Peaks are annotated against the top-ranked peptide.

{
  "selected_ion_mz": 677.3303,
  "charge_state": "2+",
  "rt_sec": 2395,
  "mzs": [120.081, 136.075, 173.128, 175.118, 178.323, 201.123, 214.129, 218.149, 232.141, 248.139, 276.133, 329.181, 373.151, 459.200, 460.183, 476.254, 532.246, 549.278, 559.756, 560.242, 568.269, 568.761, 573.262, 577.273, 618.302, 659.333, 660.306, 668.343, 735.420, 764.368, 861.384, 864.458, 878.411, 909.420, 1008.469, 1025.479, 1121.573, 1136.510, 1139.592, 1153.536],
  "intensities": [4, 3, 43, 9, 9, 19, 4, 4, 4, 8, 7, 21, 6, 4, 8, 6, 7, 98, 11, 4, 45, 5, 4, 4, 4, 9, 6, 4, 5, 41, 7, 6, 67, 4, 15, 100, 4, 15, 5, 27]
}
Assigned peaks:
| m/z | ion |
|---|---|
| 175.12 | y1+ |
| 549.28 | y4+ |
| 764.37 | y6+ |
| 878.41 | y7+ |
| 1025.48 | y8+ |
| 1153.54 | y9+ |
| 577.27 | y9++ |
| 201.12 | b2+ |
| 329.18 | b3+ |
| 476.25 | b4+ |
| 532.25 | y4-NH3+ |
| 861.38 | y7-NH3+ |
| 1136.51 | y9-NH3+ |
| 568.27 | y9-H2O++ |
| 568.76 | y9-NH3++ |
| 573.26 | b5-NH3+ |
| 173.13 | a2+ |
| 248.14 | QF-CO internal |
| 276.13 | QF internal |
| 120.08 | imm. F |
| 136.08 | imm. Y |
Possible identities:
  SLQFNSQPNYR (confidence 99%)
Chemical formula: C59H88N18O19
Intensity explained: 83%
Bond coverage: 6 of 10
Measured neutral mass: 1352.646 Da
Order taken from the database: S1-L2, S6-Q7, P8-Y10

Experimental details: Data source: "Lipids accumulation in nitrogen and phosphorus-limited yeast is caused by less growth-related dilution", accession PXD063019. Organisms in this study: Yarrowia lipolytica and Rhodotorula toruloides. Sample details: strain: IFO0880; material: cells; method: label-free data-dependent acquisition, Orbitrap Fusion Lumos. The proteins had been digested by trypsin. Spectra were acquired by HCD fragmentation.